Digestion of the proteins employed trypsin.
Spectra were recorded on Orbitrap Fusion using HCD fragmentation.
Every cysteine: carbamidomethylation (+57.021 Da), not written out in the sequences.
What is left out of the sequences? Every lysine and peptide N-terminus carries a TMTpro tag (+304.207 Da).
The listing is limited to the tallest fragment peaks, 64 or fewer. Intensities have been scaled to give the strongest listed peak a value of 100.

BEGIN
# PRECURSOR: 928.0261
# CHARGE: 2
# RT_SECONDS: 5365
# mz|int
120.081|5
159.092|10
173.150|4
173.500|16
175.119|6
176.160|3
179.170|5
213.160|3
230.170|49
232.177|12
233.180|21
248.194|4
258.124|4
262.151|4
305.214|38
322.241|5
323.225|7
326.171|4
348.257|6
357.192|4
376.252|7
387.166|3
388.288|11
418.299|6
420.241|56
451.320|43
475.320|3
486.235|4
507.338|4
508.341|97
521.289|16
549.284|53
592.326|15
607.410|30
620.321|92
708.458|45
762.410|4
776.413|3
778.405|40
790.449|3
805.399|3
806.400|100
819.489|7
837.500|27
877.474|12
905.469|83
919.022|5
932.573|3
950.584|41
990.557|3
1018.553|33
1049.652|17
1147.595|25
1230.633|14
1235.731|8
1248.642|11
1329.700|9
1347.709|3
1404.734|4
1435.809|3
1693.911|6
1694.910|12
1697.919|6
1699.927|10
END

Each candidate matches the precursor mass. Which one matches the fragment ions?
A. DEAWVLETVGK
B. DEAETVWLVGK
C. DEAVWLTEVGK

A fits best.

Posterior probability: 99%
Ions assigned:
mz,ion
159.09,immonium W
213.16,int VL
258.12,int AW
305.21,whole tag
357.19,int AWV
387.17,int EAW
420.24,b1
451.32,y1
486.24,int EAWV
508.34,y2
521.29,a2
549.28,b2
592.33,a3
607.41,y3
620.32,b3
708.46,y4
778.41,a4
806.40,b4
819.49,y5-H2O
837.50,y5
877.47,a5
905.47,b5
919.02,prec-H2O²⁺
932.57,y6-H2O
950.58,y6
990.56,a6
1018.55,b6
1049.65,y7
1147.60,b7
1230.63,b8-H2O
1235.73,y8
1248.64,b8
1329.70,b9-H2O
1347.71,b9
1404.73,b10
1435.81,y10